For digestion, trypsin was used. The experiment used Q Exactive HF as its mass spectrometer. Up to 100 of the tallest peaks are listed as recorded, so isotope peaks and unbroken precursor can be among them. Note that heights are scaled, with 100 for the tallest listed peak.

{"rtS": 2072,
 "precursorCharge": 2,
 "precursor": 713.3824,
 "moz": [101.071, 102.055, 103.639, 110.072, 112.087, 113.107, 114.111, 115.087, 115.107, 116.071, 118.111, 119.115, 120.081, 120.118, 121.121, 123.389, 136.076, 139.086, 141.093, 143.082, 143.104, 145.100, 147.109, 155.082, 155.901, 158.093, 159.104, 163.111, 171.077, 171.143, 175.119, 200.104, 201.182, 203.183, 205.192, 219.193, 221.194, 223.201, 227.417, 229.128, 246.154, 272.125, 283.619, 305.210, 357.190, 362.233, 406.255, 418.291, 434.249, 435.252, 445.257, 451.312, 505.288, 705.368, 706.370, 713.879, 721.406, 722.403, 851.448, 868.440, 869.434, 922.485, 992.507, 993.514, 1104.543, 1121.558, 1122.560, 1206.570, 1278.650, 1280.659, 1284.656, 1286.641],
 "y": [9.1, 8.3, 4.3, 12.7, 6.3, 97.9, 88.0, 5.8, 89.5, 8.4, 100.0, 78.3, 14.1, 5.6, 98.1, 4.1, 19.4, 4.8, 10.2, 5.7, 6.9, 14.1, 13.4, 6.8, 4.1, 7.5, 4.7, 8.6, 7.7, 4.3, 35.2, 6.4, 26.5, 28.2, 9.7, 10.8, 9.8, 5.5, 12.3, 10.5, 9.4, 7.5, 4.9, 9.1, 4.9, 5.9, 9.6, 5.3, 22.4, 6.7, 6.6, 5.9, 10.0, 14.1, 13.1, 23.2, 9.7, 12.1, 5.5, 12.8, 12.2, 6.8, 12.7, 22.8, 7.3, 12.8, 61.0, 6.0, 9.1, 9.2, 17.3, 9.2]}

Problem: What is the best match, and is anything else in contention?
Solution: (itraq8)-EAAEYIAQAR - very strong, 99%

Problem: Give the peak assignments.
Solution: 101.071 [immonium Q], 102.055 [immonium E], 112.087 [immonium R-NH3], 113.107 [reporter], 114.111 [reporter], 115.107 [reporter], 118.111 [reporter], 119.115 [reporter], 120.118 [reporter], 121.121 [reporter], 136.076 [immonium Y], 158.093 [y1-NH3], 175.119 [y1], 229.128 [y2-NH3], 246.154 [y2], 272.125 [internal AAE], 305.210 [whole tag], 357.190 [y3-NH3], 406.255 [a1], 434.249 [b1], 435.252 [b1 iso1], 445.257 [y4], 505.288 [b2], 705.368 [b4], 706.370 [b4 iso1], 721.406 [y6], 868.440 [b5], 992.507 [y9]

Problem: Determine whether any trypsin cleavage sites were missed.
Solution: None.